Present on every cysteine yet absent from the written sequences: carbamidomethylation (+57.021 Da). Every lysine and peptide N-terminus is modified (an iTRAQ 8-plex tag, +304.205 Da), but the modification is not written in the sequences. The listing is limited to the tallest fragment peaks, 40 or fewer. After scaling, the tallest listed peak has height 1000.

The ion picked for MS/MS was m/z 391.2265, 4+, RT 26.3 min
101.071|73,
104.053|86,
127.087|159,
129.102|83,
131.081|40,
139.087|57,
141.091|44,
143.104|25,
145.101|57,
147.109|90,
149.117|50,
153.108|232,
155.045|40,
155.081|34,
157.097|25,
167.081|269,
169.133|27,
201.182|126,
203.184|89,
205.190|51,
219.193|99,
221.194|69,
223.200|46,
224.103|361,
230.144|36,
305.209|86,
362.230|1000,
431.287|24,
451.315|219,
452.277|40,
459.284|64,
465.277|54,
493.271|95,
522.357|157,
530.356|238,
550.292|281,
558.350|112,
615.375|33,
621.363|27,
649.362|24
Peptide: FSSQQASAK [highly likely, 90%]
Mods: only the fixed ones
Chemical formula: C54[13C]14H112N18[15N]2O21
Precursor error: +3.0 ppm
Explained intensity: 10%
Cleavages seen: 3 of 8
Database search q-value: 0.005
Neutral mass: 1560.877 Da
Peak labels: y1 = 451.315 | y2 = 522.357 | b1 = 452.277 | Q immonium = 101.071

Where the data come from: Sample source (organism): Capra hircus. Recorded for this sample: strain: Anhui white goat; material: ovary; itraq mix: prepubertal and pubertal ovaries. Proteolysis was carried out with trypsin. The instrument was Q Exactive HF.